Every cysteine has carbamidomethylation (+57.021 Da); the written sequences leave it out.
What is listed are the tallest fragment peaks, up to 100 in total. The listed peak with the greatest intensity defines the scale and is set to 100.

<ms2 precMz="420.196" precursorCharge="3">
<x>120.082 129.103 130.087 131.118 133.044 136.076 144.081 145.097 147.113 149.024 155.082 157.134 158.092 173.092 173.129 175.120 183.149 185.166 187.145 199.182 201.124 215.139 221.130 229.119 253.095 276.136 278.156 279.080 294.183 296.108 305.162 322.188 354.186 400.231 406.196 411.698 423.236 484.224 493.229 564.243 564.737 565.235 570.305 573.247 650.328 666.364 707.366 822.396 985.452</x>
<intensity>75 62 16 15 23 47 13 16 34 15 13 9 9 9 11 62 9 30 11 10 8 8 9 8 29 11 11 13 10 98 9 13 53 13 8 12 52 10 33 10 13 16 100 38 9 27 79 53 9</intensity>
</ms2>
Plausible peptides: {"ICYDHFTFR": "99%"}
Chemical formula: C58H79N15O15S
Theoretical neutral mass: 1257.5601 Da
Matched intensity: 59%
Precursor neutral mass: 1257.566 Da
Fragment annotation:
175.120	y1+
322.188	y2+
423.236	y3+
570.305	y4+
707.366	y5+
354.186	y5++
822.396	y6+
411.698	y6++
985.452	y7+
493.229	y7++
573.247	y8++
158.092	y1-NH3+
305.162	y2-NH3+
484.224	y7-H2O++
564.243	y8-H2O++
564.737	y8-NH3++
253.095	internal-DH
120.082	immonium F
133.044	immonium C(cam)
136.076	immonium Y
565.235	y8-NH3++ isotope

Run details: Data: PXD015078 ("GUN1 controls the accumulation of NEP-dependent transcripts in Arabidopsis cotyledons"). Taxon: Arabidopsis thaliana. Recorded for this sample: strain: Col-0; genotype: wild type; material: seedlings (cotyledons); treatment: none (no lincomycin); time: 6 days after sowing; extract: soluble protein fraction. Proteolysis: trypsin. Instrument | Q Exactive.